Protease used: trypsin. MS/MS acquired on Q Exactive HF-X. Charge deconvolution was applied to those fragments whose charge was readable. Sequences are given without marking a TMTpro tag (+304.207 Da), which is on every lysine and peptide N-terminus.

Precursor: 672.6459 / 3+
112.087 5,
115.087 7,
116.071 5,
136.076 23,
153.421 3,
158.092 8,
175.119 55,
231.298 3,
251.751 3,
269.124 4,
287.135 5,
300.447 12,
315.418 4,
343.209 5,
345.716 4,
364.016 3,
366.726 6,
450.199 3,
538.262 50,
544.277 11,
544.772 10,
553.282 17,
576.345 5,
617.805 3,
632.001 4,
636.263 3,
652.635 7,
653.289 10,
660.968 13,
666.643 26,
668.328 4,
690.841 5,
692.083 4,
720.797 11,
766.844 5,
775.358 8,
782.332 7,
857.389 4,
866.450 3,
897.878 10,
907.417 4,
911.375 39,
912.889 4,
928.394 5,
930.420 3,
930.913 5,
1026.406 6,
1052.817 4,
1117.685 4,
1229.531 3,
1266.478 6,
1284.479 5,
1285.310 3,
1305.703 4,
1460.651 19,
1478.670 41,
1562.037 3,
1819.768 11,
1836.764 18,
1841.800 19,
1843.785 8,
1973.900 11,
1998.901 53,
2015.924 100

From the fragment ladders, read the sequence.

The precursor appears at m/z 672.6459 with charge 3+; its neutral mass is 2014.916 Da.

y series from the C-terminal end, starting value H2O + H+ (19.018):
y1 175.119: +156.101 = R
y(n) 538.262: +363.143 = a gap, not read here
y(n) 653.289: +115.027 = D
y(n) 782.332: +129.043 = E
y(n) 911.375: +129.043 = E
y(n) 1026.406: +115.031 = D
y(n) 1284.479: +258.073 = maybe E + E
End of the y ladder to MH+: 731.44 = a gap, not read here

b ladder, read from the N-terminal end, beginning with a proton (1.007):
b2 576.345: +575.338 = a gap that may be D + R, after taking off the terminal +304.21 (this step gives no order)
b(n) 1478.670: +902.325 = a gap, not read here
b(n) 1841.800: +363.130 = a gap, not read here
Last b ion to MH+ minus water: 156.11 = R

The complement of y 1284.479 lies 156.11 from b 576.345: R

From these steps alone: {575.338}R{258.073}DEED{363.130}R.

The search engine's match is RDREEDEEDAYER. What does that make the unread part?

[+304.2071]-RD weighs 575.335, for the gap of 575.338.
EE weighs 258.085, for the gap of 258.073.
AYE weighs 363.143, for the gap of 363.130.
The whole peptide comes to 2014.915 Da, against 2014.916 measured.

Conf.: 0.99
Fragment annotation: 112.087 [Imm-R-NH3] | 136.076 [Imm-Y] | 158.092 [y1-NH3] | 175.119 [y1] | 287.135 [y2-NH3] | 366.726 [b3++] | 450.199 [y3-NH3] | 538.262 [y4] | 544.277 [b6-H2O++] | 544.772 [b6-NH3++] | 553.282 [b6++] | 576.345 [b2] | 617.805 [b7++] | 636.263 [y5-NH3] | 653.289 [y5] | 666.643 [prec-H2O+++] | 720.797 [y11++] | 766.844 [b10-NH3++] | 775.358 [b10++] | 782.332 [y6] | 911.375 [y7] | 912.889 [b12-NH3++] | 1026.406 [y8] | 1266.478 [y10-H2O] | 1284.479 [y10] | 1460.651 [b9-H2O] | 1478.670 [b9] | 1841.800 [b12] | 2015.924 [prec]